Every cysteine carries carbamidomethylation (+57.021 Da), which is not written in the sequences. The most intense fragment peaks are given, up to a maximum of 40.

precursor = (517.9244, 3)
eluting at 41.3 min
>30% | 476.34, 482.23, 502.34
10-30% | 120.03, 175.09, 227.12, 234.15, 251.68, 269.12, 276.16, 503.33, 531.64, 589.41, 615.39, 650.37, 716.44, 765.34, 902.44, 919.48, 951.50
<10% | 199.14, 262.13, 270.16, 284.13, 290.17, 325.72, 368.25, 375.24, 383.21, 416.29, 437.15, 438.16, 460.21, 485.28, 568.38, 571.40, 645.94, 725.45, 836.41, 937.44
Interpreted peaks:
175.09	y1 +R
276.16	y2 +T
502.34	y4 +PE
251.68	y4^2+
615.39	y5 +L
716.44	y6 +T
902.44	y8 +DA
269.12	b2 +MH
368.25	b3 +V
482.23	b4 +N
290.17	b5^2+ +P
650.37	b6 +A
325.72	b6^2+
765.34	b7 +D
383.21	b7^2+
836.41	b8 +A
937.44	b9 +T
485.28	y4-NH3
460.21	b9-H2O^2+
503.33	y4 isotope
Suggested sequence: MHVNPADATLPETR
Conf.: 0.99
Other possibilities: none in contention
Monoisotopic mass: 1550.7511 Da
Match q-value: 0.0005
From protein: Efflux RND transporter periplasmic adaptor subunit (N4G62_02400, A0ABU5LLR5)
Location: 1-14

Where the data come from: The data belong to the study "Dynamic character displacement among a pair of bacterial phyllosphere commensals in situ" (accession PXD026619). The study covers Rhizobium sp. Leaf68 and Sphingomonas sp. Leaf257. The proteins underwent trypsin digestion. Which instrument and fragmentation? Orbitrap Fusion and HCD. The fragment scans are low resolution (about ±0.5 m/z).